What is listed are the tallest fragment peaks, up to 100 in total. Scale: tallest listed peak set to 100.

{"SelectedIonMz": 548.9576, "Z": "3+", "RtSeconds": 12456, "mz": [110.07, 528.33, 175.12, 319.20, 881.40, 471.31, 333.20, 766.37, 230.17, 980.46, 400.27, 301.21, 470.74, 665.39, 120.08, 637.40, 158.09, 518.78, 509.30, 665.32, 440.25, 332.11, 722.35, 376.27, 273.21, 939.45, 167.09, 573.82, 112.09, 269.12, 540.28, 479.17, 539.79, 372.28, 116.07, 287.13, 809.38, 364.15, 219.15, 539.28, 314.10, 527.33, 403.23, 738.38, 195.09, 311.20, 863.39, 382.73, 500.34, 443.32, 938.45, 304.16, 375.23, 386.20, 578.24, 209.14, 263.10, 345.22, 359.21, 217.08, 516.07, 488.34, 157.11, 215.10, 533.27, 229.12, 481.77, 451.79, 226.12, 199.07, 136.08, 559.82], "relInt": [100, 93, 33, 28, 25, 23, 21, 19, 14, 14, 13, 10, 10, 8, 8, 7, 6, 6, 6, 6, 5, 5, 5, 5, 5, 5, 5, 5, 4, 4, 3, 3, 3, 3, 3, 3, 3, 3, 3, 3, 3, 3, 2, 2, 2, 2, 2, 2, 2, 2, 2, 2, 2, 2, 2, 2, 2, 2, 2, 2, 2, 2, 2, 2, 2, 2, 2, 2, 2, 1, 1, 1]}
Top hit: [TMT6plex]-AVAGHVDTDFVER
Assignment confidence: 99%
Next best: none
Modified residues: a TMT 6/10/11-plex tag on the N-terminus
Molecular formula: C69[13C]4H114N19[15N]O23
Calculated mass: 1643.8470 Da
Error: +2.4 ppm
Cleavages seen: 11 of 12
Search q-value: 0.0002
Protein match: Uncharacterized protein (CHLRE_17g721250v5, A0A2K3CQB1)
Protein positions: 167-179
Taxon: Chlamydomonas reinhardtii
Residues whose order the peaks leave open: D9-F10
Peak annotations:
110.07	imm(H)
112.09	imm(R-NH3)
120.08	imm(F)
157.11	y1-H2O
158.09	y1-NH3
167.09	internal GH-CO
175.12	y1
195.09	internal GH
199.07	internal DT-H2O
215.10	internal VD
217.08	internal DT
229.12	internal VE
230.17	cleaved tag
263.10	internal DF
273.21	a1
287.13	y2-NH3
301.21	b1
304.16	y2
314.10	internal DTD-H2O
332.11	internal DTD
333.20	b5++
364.15	internal TDF
372.28	a2
382.73	b6++
386.20	y3-NH3
400.27	b2
403.23	y3
440.25	b7++
443.32	a3
471.31	b3
479.17	internal DTDF
481.77	b8-H2O++
500.34	a4
528.33	b4
533.27	y4-NH3
539.28	b9-H2O++
637.40	a5
665.32	y5
665.39	b5
766.37	y6
863.39	y7-H2O
881.40	y7
980.46	y8

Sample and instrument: The origin of the sample is Chlamydomonas reinhardtii. Sample details: method: TMT 6-plex, Q Exactive Plus. The digesting enzyme was trypsin. Fragmentation type: HCD.